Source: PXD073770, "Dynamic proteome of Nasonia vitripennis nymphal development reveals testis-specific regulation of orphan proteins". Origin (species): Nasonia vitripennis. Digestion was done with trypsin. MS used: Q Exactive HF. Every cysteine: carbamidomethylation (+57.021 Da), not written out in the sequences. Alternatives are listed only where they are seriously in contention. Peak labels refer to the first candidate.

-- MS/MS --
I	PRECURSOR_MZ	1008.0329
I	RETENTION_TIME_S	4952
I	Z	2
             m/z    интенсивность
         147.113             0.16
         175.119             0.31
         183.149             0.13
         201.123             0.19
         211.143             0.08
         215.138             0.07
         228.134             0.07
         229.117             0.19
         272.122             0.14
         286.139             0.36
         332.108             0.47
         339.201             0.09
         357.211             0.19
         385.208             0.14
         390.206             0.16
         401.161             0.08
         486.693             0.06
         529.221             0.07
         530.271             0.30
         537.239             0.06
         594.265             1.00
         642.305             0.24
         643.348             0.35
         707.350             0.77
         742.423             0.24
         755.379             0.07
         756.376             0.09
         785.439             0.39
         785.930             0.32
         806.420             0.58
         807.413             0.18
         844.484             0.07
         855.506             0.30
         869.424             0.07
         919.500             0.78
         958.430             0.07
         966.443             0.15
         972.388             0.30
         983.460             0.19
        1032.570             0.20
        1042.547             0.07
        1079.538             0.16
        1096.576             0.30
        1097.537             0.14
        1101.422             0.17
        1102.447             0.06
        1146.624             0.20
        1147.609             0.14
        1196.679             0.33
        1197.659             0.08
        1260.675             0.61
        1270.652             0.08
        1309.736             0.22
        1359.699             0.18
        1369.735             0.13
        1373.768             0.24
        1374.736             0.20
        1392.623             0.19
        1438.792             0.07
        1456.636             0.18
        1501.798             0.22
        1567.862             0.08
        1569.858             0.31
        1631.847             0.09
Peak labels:
y1	175.12
y3	390.21
y4	537.24
y5	594.27
y6	707.35
y7	806.42
y8	919.50
y9	1032.57
y10	1146.62
y11	1260.68
y12	1373.77
y13	1501.80
b2	229.12
b3	286.14
b4	385.21
b6	642.31
b7	755.38
b8	869.42
b9	983.46
b10	1096.58
y6-64	643.35
y8-64	855.51
y14-17(2+)	807.41
b9-17	966.44
b10-17	1079.54
a2	201.12
a4	357.21
int. LN	228.13
int. DGV	272.12
Call: IDGVEQLNNILVIGM[Oxidation]TNR
Est. probability: 0.99
Competing matches: nothing close
PTMs: oxidation on M15; Molecular formula: C85H147N25O29S; Calculated monoisotopic mass: 2014.0517 Da; Error: -0.2 ppm; Cleavages seen: 15 of 17; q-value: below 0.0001; Observed mass: 2014.051 Da